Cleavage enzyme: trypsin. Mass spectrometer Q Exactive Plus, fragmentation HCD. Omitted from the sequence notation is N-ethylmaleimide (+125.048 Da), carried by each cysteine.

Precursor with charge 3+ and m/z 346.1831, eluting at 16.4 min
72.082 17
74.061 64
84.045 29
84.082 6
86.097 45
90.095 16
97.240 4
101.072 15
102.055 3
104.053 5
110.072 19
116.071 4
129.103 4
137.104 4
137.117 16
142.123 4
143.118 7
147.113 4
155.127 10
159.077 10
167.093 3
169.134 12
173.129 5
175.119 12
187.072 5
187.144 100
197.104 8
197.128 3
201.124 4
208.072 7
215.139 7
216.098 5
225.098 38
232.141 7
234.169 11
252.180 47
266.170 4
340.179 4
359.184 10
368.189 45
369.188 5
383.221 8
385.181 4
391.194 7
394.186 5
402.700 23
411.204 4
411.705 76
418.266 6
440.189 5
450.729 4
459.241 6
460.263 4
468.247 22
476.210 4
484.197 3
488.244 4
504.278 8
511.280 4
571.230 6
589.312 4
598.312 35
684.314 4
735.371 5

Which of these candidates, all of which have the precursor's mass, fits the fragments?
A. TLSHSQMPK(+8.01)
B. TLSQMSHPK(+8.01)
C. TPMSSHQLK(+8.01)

TLSHSQMPK(+8.01), labeled A. Matched b and y ions per candidate: 10 for A, 7 for B and 2 for C.

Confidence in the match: 0.99
Identified fragments: 74.061 = a1, 84.045 = imm Q-NH3, 86.097 = imm L/I, 101.072 = imm Q, 104.053 = imm M, 110.072 = imm H, 137.117 = y1-H2O, 155.127 = y1, 173.129 = internal LS-CO, 187.144 = a2, 197.104 = internal SH-CO, 197.128 = b2-H2O, 201.124 = internal LS, 215.139 = b2, 216.098 = internal SQ, 225.098 = internal SH, 234.169 = y2-H2O, 252.180 = y2, 340.179 = precursor-H2O+++, 359.184 = y6-H2O++, 368.189 = y6++, 383.221 = y3, 402.700 = y7-H2O++, 411.705 = y7++, 440.189 = internal SHSQ, 459.241 = y8-H2O++, 468.247 = y8++, 484.197 = internal HSQM, 511.280 = y4, 598.312 = y5, 735.371 = y6